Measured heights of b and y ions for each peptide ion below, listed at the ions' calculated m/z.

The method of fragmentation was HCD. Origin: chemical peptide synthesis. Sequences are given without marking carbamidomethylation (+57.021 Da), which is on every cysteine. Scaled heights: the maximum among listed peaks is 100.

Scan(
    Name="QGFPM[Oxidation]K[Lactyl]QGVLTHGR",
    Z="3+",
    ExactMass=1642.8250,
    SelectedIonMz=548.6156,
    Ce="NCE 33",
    MZ=np.array([175.119,185.103,186.087,232.140,235.627,292.169,333.156,369.199,370.214,389.184,430.208,434.243,453.213,470.247,534.301,577.244,583.331,607.819,656.346,682.399,729.880,739.421,758.390,777.360,867.480,962.440,1061.508,1067.596]),
    ab=np.array([21,10,19,19,14,20,24,40,8,5,3,2,4,74,14,7,100,12,62,17,2,91,2,4,30,4,2,17]),
    label=["y1","y3++","b2","y2","y4++","y5++","b3","y3","y7++","b6++","b4","y8++","b7++","y4","y9++","b5","y5","y10++","y11++","y6","y12++","y7","y13++","b6","y8","b8","b9","y9"]
)

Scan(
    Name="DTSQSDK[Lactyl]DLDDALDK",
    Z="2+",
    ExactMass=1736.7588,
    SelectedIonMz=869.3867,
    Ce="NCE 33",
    MZ=np.array([147.113,217.082,262.140,304.114,375.224,432.173,446.261,519.205,561.288,676.315,789.399,904.426,1104.542,1219.569,1306.601,1434.659,1521.692]),
    ab=np.array([20,55,49,5,29,5,44,8,27,37,39,55,43,40,100,9,7]),
    label=["y1","b2","y2","b3","y3","b4","y4","b5","y5","y6","y7","y8","y9","y10","y11","y12","y13"]
)

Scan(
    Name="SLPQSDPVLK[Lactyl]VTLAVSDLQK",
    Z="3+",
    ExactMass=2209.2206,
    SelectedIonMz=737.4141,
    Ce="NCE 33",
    MZ=np.array([147.113,201.123,275.171,298.176,388.255,426.235,503.282,513.267,569.311,590.314,628.294,689.383,760.420,761.430,824.415,873.504,937.499,974.552,1005.560,1073.620,1137.615,1273.736,1386.820,1582.941]),
    ab=np.array([13,27,17,3,20,3,23,3,28,57,8,64,100,45,10,46,48,83,3,39,10,9,5,3]),
    label=["y1","b2","y2","b3","y3","b4","y4","b5","b10++","y5","b6","y6","y7","b14++","b8","y8","b9","y9","y18++","y10","b10","y11","y12","y14"]
)

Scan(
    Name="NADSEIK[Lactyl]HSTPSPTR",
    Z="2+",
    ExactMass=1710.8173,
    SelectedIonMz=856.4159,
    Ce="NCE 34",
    MZ=np.array([175.119,186.087,301.114,373.219,388.146,441.725,460.251,517.189,541.783,557.304,598.325,630.273,658.352,662.846,706.362,745.384,763.876,799.394,830.389,882.443,967.448,1054.480,1082.559,1155.528,1195.643,1324.686,1411.718,1526.745]),
    ab=np.array([62,33,12,11,12,5,5,24,9,57,6,9,34,4,15,71,7,6,9,100,9,6,67,5,31,9,12,12]),
    label=["y1","b2","b3","y3","b4","y8++","y4","b5","y9++","y5","y10++","b6","y6","y11++","y12++","y7","y13++","y14++","b7","y8","b8","b9","y9","b10","y10","y11","y12","y13"]
)

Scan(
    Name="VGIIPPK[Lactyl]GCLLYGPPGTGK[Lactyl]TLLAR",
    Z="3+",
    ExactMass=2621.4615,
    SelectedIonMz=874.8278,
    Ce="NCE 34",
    MZ=np.array([157.097,175.119,246.156,270.181,359.240,383.265,472.324,480.318,543.319,573.372,591.846,620.356,773.488,777.487,830.509,834.508,931.557,988.579,994.539,1085.631,1182.684,1239.706,1402.769,1440.792,1515.853]),
    ab=np.array([5,19,10,57,6,13,5,3,27,10,100,7,5,6,20,2,12,24,4,96,50,55,23,5,6]),
    label=["b2","y1","y2","b3","y3","b4","y4","b5","y10++","y5","y11++","y12++","y6","b7","y7","b8","y8","y9","b9","y10","y11","y12","y13","b13","y14"]
)

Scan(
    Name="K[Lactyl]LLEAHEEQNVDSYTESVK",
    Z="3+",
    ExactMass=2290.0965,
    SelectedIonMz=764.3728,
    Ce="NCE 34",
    MZ=np.array([147.113,246.181,314.189,314.207,333.213,382.719,427.292,447.240,462.256,511.761,556.334,563.304,575.791,627.371,632.812,682.346,726.367,739.860,813.399,832.874,868.392,893.473,928.426,932.913,989.455,1022.515,1027.494,1045.997,1141.537,1150.574,1264.617,1269.596,1398.638,1527.681]),
    ab=np.array([22,14,1,49,33,6,31,6,13,7,5,28,20,6,12,4,18,2,51,16,13,13,100,11,28,24,26,6,27,20,14,8,15,14]),
    label=["y1","y2","b5++","b2","y3","b6++","b3","b7++","y4","b8++","b4","y5","b9++","b5","b10++","b11++","y6","b12++","y7","y14++","y15++","b7","y8","y16++","y17++","b8","y9","y18++","y10","b9","b10","y11","y12","y13"]
)

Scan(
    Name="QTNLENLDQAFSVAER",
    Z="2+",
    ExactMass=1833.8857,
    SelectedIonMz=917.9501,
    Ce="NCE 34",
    MZ=np.array([175.119,230.114,304.162,344.156,375.199,457.241,474.267,561.299,586.283,708.367,746.376,779.405,803.397,907.463,1022.490,1135.574,1249.617,1361.633,1378.660,1491.744,1605.787,1706.834]),
    ab=np.array([60,33,10,15,37,10,9,34,5,40,10,36,39,78,94,47,100,19,69,21,19,4]),
    label=["y1","b2","y2","b3","y3","b4","y4","y5","b5","y6","y13++","y7","y14++","y8","y9","y10","y11","b12","y12","y13","y14","y15"]
)

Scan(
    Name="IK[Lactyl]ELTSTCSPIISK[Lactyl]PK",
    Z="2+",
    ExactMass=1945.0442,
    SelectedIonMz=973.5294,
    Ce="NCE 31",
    MZ=np.array([147.113,244.166,314.207,443.250,531.314,546.766,556.334,644.398,657.382,744.414,757.482,845.461,854.535,900.477,916.987,941.567,1092.524]),
    ab=np.array([10,37,76,100,29,2,19,17,6,3,1,6,15,1,1,13,5]),
    label=["y1","y2","b2","b3","y4","b9++","b4","y5","b5","b6","y6","b7","y7","b15++","y15++","y8","b9"]
)

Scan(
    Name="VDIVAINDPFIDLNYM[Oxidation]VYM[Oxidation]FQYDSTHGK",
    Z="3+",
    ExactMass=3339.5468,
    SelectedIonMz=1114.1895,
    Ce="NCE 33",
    MZ=np.array([147.113,204.134,215.103,328.187,341.193,427.255,442.241,498.292,529.273,611.376,615.266,644.300,725.419,807.363,840.446,935.422,958.403,1072.459,1082.490,1129.001,1202.535,1229.526,1251.061,1392.589,1491.657,1638.693,1801.756,1915.799]),
    ab=np.array([4,6,28,100,16,17,7,32,23,4,1,16,1,20,9,13,1,2,15,2,2,12,7,20,7,5,2,2]),
    label=["y1","y2","b2","b3","y3","b4","y4","b5","y5","b6","y10++","y6","b7","y7","b8","y8","y15++","y17++","y9","y18++","y19++","y10","y20++","y11","y12","y13","y14","y15"]
)

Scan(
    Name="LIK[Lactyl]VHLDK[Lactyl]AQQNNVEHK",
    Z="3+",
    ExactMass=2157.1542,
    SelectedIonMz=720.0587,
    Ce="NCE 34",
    MZ=np.array([147.113,207.111,227.175,284.172,313.666,413.214,427.292,512.283,546.327,626.326,663.419,776.503,891.530,1091.646,1162.683]),
    ab=np.array([53,14,45,100,14,52,74,26,14,91,26,19,55,32,50]),
    label=["y1","y3++","b2","y2","y5++","y3","b3","y4","b8++","y5","b5","b6","b7","b8","b9"]
)

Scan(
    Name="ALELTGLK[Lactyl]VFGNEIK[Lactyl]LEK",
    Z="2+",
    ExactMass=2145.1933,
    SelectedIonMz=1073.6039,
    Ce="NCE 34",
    MZ=np.array([147.113,185.128,276.155,314.171,389.239,427.255,528.303,585.324,589.356,698.408,702.440,831.482,898.524,945.525,997.593,1002.547,1149.615,1248.683,1444.768,1448.800,1561.884,1618.905,1719.953]),
    ab=np.array([14,75,17,71,34,14,9,25,78,12,29,14,12,15,3,64,100,70,2,42,10,30,15]),
    label=["y1","b2","y2","b3","y3","b4","b5","b6","y4","b7","y5","y6","b8","y7","b9","y8","y9","y10","b13","y11","y12","y13","y14"]
)

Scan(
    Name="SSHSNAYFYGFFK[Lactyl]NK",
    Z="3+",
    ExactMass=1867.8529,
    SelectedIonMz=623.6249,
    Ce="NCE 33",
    MZ=np.array([147.113,261.156,304.674,312.130,374.156,378.208,399.162,461.272,488.250,513.205,584.242,608.340,747.306,755.409,812.430,894.374,975.493,1057.437,1114.459,1122.562]),
    ab=np.array([11,35,3,7,2,3,7,45,2,10,66,55,62,24,100,40,41,3,9,12]),
    label=["y1","y2","y4++","b3","b7++","y5++","b4","y3","y7++","b5","b6","y4","b7","y5","y6","b8","y7","b9","b10","y8"]
)

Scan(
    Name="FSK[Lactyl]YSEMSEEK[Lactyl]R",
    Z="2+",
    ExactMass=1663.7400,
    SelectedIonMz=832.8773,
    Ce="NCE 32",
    MZ=np.array([175.119,235.108,375.235,435.224,504.278,598.287,615.769,633.320,685.319,715.827,720.352,745.821,814.362,851.393,980.435,1067.467,1230.531,1430.647,1517.679]),
    ab=np.array([38,3,19,40,23,3,2,5,1,10,35,5,3,25,15,100,67,4,4]),
    label=["y1","b2","y2","b3","y3","b4","y9++","y4","b5","y10++","y5","b11++","b6","y6","y7","y8","y9","y10","y11"]
)

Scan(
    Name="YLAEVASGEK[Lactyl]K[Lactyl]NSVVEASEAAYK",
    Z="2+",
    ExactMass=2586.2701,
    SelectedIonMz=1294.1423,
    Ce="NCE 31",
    MZ=np.array([147.113,277.155,310.176,348.192,381.213,452.250,477.234,576.303,581.293,647.340,668.325,734.370,734.372,739.362,761.375,791.393,860.444,868.405,967.473,1068.521,1120.550,1120.552,1153.573,1156.069,1267.616,1434.711,1467.733,1620.812,1667.849,1719.880,1853.913,1940.945]),
    ab=np.array([33,45,23,41,46,69,68,36,31,25,54,4,4,31,12,8,7,59,100,4,15,15,58,10,70,11,19,5,27,3,21,14]),
    label=["y1","b2","y2","b3","y3","y4","b4","b5","y5","b6","y6","y13++","b7","y7","b13++","b8","b15++","y8","y9","b19++","y20++","b10","y11","y21++","y12","b12","y13","b14","y14","b15","y16","y17"]
)